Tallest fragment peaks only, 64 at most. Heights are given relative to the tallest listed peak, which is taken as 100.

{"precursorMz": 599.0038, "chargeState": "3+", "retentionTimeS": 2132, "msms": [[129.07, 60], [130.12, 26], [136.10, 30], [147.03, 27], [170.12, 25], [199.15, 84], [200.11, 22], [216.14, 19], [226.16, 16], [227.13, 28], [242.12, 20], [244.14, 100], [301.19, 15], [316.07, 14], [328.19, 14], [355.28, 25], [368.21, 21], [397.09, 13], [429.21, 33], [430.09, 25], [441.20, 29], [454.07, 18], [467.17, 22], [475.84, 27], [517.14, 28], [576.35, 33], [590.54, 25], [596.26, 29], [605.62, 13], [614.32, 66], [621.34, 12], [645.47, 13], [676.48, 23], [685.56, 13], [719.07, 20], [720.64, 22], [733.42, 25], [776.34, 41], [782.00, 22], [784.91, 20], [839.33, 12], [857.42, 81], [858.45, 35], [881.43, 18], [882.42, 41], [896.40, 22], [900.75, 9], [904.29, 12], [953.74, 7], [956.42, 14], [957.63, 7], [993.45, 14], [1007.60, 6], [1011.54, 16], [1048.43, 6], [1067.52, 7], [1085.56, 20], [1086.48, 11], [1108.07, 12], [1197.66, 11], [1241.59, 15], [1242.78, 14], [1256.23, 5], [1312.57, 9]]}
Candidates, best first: {"LLQAQGVEVPSKDSVPK": "99%"}
Molecular formula: C79H135N21O26 | Theoretical neutral mass: 1793.9887 Da | Explained intensity: 46% | Bonds covered: 9 of 16 | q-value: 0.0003
Peak assignments: 129.07 = y1-H2O, 147.03 = y1, 199.15 = a2, 226.16 = y2-H2O, 227.13 = b2, 244.14 = y2, 355.28 = b3, 429.21 = y8++, 621.34 = y12++, 676.48 = y13-H2O++, 685.56 = y13++, 776.34 = b15++, 784.91 = y15++, 839.33 = b8, 857.42 = y8, 858.45 = y8 iso1, 956.42 = y9, 1007.60 = a10, 1067.52 = y10-H2O, 1085.56 = y10, 1086.48 = y10 iso1, 1241.59 = y12, 1242.78 = y12 iso1

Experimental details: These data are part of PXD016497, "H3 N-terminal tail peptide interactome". The biological material was derived from Xenopus laevis. Recorded for this sample: material: egg extract; extract: biotinylated H3.3 N-terminal tail peptide pull-down, streptavidin beads. The proteins were cleaved with trypsin. Run on Orbitrap Fusion, fragmented with HCD. MS2 resolution: low (0.5 m/z tolerance).